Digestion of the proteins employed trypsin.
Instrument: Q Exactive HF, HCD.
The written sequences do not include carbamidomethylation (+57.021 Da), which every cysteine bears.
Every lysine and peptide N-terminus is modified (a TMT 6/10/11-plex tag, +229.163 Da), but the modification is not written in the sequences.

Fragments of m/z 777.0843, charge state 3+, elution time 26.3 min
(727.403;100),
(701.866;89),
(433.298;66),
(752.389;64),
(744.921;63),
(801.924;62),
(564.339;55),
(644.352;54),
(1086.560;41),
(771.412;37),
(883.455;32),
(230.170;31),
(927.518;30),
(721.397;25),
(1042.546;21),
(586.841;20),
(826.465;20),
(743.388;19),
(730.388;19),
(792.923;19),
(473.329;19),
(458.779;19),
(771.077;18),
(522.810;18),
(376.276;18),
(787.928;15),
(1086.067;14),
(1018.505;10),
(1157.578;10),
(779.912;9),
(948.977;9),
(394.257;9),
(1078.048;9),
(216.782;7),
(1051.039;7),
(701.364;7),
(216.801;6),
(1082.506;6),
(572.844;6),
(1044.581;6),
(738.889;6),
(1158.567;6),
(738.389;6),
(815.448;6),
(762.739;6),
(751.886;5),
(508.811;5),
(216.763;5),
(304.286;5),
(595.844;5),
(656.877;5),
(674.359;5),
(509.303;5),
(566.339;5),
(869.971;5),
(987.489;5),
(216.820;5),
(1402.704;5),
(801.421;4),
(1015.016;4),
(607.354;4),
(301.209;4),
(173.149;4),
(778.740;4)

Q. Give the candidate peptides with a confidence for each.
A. AKEEQQDDTVYMGK, 99%

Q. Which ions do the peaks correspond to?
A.
  230.17 tag ion
  301.21 b1
  376.28 y1
  394.26 b3 2+
  433.30 y2
  458.78 b4 2+
  522.81 b5 2+
  564.34 y3
  586.84 b6 2+
  644.35 b7 2+
  701.87 b8 2+
  727.40 y4
  743.39 b9-H2O 2+
  752.39 b9 2+
  771.08 prec-H2O 3+
  771.41 prec-NH3 3+
  792.92 b10-H2O 2+
  801.92 b10 2+
  826.47 y5
  883.46 b11 2+
  927.52 y6
  948.98 b12 2+
  1015.02 y13 2+
  1042.55 y7
  1157.58 y8